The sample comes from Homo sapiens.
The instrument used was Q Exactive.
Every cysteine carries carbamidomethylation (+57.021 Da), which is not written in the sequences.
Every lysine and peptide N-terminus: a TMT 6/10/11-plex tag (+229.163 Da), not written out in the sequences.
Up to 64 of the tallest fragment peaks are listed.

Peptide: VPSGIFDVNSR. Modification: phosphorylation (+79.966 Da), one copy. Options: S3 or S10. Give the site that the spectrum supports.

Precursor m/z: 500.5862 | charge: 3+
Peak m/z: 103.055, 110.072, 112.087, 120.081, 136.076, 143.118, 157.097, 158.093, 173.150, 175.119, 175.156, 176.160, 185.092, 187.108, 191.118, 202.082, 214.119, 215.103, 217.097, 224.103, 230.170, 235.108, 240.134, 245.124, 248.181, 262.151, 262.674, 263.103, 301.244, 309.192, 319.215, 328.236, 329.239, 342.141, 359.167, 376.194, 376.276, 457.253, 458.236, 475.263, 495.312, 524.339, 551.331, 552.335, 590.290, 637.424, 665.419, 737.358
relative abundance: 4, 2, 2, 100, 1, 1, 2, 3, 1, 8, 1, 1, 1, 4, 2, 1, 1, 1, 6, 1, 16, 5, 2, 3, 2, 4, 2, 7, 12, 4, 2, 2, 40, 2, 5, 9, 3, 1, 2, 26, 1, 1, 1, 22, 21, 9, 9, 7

The answer is S3, corresponding to VPS(ph)GIFDVNSR. S3 accounts for y3 at 376.194, y4 at 475.263 and y5 at 590.290, which S10 cannot do.

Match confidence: secure
Matched peaks:
112.09  immonium R-NH3
120.08  immonium F
158.09  y1-NH3
175.12  y1
187.11  int. DV-CO
202.08  int. NS
214.12  int. VN
215.10  int. DV
230.17  whole tag
235.11  int. FD-CO
245.12  y2-NH3
262.15  y2
263.10  int. FD
301.24  a1
329.24  b1
359.17  y3-NH3
376.19  y3
457.25  y4-H2O
458.24  y4-NH3
475.26  y4
495.31  b3-H3PO4
552.34  b4-H3PO4
590.29  y5
665.42  b5-H3PO4
737.36  y6